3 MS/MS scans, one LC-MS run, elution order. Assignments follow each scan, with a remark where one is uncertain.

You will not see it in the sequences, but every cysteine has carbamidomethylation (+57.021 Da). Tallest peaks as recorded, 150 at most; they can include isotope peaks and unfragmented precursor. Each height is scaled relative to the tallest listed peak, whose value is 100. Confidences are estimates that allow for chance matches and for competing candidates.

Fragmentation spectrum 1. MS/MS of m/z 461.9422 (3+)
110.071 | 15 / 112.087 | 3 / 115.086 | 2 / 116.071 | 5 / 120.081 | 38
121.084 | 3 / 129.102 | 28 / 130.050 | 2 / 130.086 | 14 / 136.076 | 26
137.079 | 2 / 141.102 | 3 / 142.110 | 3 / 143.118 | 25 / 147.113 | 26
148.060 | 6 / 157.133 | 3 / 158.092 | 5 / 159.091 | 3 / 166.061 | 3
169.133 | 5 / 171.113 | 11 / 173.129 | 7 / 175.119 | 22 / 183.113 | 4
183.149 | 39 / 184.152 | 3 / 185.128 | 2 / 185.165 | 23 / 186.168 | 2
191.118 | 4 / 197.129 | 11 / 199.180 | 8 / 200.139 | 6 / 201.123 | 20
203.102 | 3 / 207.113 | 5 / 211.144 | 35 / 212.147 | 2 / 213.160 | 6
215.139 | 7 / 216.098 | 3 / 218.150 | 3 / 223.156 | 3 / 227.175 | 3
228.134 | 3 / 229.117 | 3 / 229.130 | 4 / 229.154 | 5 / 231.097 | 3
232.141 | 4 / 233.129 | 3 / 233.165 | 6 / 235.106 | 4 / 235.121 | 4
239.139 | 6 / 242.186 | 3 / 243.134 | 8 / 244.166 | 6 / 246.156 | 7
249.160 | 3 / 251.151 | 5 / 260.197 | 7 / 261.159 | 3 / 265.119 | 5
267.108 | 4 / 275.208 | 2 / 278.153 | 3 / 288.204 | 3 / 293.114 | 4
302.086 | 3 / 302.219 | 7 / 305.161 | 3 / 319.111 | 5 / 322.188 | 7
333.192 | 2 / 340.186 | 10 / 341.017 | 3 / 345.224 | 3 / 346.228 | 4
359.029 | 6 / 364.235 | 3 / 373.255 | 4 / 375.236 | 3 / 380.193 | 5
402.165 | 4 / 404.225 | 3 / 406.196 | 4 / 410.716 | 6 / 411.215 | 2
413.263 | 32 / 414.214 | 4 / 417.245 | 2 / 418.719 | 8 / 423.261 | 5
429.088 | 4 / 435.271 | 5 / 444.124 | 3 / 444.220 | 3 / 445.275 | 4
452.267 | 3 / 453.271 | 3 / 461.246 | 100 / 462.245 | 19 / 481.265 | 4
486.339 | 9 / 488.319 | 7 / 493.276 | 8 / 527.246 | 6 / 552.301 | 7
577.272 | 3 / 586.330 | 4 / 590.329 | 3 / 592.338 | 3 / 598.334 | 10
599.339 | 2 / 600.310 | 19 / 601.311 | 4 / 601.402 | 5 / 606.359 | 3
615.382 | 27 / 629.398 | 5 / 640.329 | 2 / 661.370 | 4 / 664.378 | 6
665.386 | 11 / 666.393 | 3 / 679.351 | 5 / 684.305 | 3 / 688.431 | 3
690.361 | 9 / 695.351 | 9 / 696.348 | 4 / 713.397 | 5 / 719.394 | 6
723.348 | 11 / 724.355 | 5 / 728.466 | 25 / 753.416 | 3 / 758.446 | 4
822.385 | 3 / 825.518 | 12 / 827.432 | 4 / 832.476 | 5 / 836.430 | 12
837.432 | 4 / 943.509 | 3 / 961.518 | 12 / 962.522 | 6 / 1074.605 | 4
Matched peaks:
* 129.10 = y1-H2O
* 130.09 = y1-NH3
* 147.11 = y1
* 185.17 = a2
* 186.17 = a2 iso1
* 213.16 = b2
* 275.21 = y2
* 481.27 = y8++
* 586.33 = y10++
* 719.39 = y6
* 832.48 = y7
* 943.51 = y8-H2O
* 961.52 = y8
* 962.52 = y8 iso1
* 1074.61 = y9
ID: VLPIEISDELKK (90%)

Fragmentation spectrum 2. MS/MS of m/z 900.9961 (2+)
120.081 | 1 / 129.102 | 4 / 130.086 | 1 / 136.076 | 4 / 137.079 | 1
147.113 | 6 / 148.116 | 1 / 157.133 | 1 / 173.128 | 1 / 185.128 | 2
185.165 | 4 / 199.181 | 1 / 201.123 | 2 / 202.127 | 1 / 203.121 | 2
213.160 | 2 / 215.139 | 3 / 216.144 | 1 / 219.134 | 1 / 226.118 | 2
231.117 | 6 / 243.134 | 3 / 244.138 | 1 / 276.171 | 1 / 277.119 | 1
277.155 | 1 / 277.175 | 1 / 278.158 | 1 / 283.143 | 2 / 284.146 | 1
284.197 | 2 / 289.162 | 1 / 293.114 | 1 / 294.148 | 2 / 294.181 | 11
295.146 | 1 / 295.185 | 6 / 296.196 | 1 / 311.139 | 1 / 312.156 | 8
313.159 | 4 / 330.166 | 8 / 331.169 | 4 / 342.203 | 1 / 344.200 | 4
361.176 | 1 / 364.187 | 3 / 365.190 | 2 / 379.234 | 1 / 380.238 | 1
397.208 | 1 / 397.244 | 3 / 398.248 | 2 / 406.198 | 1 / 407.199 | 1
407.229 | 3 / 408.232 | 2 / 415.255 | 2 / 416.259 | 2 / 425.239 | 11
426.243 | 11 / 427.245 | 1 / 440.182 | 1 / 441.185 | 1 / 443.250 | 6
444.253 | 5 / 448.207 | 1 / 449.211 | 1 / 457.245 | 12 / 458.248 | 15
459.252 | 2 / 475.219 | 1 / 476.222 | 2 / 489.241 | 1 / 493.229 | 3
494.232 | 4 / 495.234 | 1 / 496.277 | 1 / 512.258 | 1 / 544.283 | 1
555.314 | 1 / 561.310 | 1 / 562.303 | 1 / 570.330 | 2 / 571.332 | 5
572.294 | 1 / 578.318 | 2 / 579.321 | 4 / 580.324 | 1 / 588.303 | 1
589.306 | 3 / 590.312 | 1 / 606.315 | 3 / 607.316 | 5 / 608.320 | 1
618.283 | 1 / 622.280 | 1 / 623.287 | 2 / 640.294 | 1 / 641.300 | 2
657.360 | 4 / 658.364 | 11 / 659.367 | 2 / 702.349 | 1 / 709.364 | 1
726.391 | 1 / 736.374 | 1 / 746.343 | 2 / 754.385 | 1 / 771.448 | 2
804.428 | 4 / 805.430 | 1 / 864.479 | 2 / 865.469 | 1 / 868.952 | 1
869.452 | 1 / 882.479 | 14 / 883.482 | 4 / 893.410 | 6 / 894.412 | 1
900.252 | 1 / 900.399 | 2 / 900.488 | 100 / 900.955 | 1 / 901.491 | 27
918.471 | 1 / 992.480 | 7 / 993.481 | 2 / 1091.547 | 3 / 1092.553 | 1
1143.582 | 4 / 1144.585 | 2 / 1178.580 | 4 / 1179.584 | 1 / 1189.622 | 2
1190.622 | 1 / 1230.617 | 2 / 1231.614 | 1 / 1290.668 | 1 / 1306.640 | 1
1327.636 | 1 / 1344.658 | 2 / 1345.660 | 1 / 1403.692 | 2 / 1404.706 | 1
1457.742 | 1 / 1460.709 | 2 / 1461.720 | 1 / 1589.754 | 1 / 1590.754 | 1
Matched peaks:
* 129.10 = y1-H2O
* 130.09 = y1-NH3
* 136.08 = imm. Y
* 137.08 = imm. Y iso1
* 147.11 = y1
* 148.12 = y1 iso1
* 157.13 = a2
* 185.13 = b2
* 284.20 = b3
* 397.21 = y3
* 496.28 = y4
* 864.48 = y8
* 1189.62 = y11
* 1190.62 = y11 iso1
* 1290.67 = y12
ID: AIVINTPNNPTGIVYSK (85%)
Probably mixed in: VIEGPQSVVFQEAENR, 2+, precursor 901.46. Ions: b2 213.16, y2 289.16, b3 342.20, y4 489.24, y5 618.28, y6 746.34, y7 893.41, y8 992.48, y9 1091.55, y10 1178.58, y11 1306.64, y12 1403.69, y13 1460.71, y14 1589.75

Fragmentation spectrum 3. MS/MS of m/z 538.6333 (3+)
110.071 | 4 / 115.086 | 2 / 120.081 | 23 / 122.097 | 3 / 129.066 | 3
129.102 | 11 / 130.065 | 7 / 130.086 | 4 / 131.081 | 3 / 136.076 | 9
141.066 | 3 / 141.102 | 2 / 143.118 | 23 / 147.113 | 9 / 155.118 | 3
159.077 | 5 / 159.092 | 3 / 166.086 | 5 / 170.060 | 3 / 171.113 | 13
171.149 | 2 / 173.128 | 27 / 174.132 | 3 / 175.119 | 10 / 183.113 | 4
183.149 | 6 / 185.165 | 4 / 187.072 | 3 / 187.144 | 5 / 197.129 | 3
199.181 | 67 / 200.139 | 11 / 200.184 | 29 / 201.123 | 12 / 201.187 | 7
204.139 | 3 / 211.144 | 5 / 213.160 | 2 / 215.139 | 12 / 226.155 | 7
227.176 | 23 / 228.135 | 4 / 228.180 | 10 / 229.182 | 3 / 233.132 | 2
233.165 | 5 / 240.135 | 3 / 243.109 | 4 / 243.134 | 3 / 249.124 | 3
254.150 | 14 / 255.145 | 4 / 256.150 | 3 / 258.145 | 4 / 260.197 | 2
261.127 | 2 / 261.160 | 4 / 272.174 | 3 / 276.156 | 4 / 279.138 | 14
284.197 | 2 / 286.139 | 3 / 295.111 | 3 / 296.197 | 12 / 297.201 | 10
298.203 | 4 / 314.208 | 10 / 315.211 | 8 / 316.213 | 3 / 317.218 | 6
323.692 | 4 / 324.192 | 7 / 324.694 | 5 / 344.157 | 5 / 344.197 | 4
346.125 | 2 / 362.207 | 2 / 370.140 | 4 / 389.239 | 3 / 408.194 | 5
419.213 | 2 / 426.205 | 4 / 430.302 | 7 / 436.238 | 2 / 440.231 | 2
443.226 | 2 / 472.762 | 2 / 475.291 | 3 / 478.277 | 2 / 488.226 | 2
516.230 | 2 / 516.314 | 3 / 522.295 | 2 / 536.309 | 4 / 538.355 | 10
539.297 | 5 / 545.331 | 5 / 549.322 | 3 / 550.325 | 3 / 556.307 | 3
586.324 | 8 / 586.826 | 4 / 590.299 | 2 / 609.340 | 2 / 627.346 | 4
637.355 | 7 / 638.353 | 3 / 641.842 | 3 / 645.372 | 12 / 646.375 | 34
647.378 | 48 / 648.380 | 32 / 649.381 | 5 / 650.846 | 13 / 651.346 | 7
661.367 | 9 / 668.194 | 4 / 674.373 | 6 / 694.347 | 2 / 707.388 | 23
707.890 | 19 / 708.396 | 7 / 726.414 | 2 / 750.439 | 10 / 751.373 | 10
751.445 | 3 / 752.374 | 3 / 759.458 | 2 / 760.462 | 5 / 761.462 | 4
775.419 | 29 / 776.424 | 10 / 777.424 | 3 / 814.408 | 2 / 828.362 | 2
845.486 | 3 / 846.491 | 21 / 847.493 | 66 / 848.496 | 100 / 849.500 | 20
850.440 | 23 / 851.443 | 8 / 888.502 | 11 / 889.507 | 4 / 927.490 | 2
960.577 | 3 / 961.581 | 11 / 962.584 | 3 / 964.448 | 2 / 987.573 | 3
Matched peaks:
* 173.13 = a2
* 174.13 = a2 iso1
* 175.12 = y1
* 183.11 = b2-H2O
* 201.12 = b2
* 296.20 = b3-H2O
* 314.21 = b3
* 472.76 = y7++
* 522.30 = y8++
* 586.32 = y9++
* 586.83 = y9++ iso1
* 641.84 = y10-H2O++
* 650.85 = y10++
* 651.35 = y10++ iso1
* 707.39 = y11++
* 707.89 = y11++ iso1
* 708.40 = y11++ iso2
* 814.41 = y6-NH3
* 927.49 = y7-NH3
ID: SLLEQVLLEEERR (50%)

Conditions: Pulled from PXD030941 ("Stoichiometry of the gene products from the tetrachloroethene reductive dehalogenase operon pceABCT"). The sample originates from Dehalobacter restrictus. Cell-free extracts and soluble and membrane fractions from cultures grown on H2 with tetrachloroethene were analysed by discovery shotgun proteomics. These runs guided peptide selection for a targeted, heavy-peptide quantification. Cleaved with trypsin. Measured on Orbitrap Exploris 480 (HCD).